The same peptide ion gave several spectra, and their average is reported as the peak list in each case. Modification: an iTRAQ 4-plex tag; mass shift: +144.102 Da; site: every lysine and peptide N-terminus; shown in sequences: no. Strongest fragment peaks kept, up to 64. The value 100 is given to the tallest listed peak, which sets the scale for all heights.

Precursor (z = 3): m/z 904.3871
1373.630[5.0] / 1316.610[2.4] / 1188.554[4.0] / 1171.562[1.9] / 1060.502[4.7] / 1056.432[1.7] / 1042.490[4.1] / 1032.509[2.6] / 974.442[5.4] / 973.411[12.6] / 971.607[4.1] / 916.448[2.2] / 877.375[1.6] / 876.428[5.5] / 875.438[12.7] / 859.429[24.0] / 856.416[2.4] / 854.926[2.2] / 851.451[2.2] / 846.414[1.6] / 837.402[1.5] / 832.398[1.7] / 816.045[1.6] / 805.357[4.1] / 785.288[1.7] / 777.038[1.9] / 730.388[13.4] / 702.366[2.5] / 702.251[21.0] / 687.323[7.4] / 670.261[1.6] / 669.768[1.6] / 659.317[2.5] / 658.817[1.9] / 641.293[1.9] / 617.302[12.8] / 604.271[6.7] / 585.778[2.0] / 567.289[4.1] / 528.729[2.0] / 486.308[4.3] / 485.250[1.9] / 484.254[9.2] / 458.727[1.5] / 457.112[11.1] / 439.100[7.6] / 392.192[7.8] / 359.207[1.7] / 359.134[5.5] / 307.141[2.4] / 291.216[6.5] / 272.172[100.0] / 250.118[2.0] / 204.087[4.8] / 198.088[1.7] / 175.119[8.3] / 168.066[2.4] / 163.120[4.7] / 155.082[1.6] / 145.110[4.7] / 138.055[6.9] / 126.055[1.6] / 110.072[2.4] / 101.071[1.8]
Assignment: VDGSNLEGGSQQGPST(+79.97)PPNT(+79.97)PDPR (high, 95%)
Modified residues: phosphorylation on T16 and phosphorylation on T20
Formula: C102[13C]3H169N32[15N]O47P2
Matched intensity: 67%
Bonds covered: 13 of 23
Taxon: Mus musculus
Residues the ladder does not order: V1-D2, G3-N5, G9-S10, P14-T16, P17-T20, P21-D22
Peak assignments:
m/z 175.119: y_1
m/z 272.172: y_2
m/z 484.254: y_4
m/z 973.411: y_8
m/z 669.768: y_11(2+)
m/z 359.207: b_2
m/z 617.302: b_5
m/z 730.388: b_6
m/z 859.429: b_7
m/z 916.448: b_8
m/z 1060.502: b_10
m/z 1188.554: b_11
m/z 1316.610: b_12
m/z 1373.630: b_13
m/z 567.289: y_5-H3PO4
m/z 875.438: y_8-H3PO4
m/z 1056.432: y_9-H3PO4
m/z 528.729: y_9-H3PO4(2+)
m/z 485.250: b_4-H2O
m/z 1042.490: b_10-H2O
m/z 1032.509: a_10
m/z 155.082: internal-GP
m/z 702.251: internal-PPNT(+79.97)PD
m/z 101.071: immonium Q
m/z 145.110: tag ion
m/z 670.261: y_11(2+) iso1
m/z 876.428: y_8-H3PO4 iso1

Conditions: The origin of the sample is Mus musculus. Fragmentation used: HCD.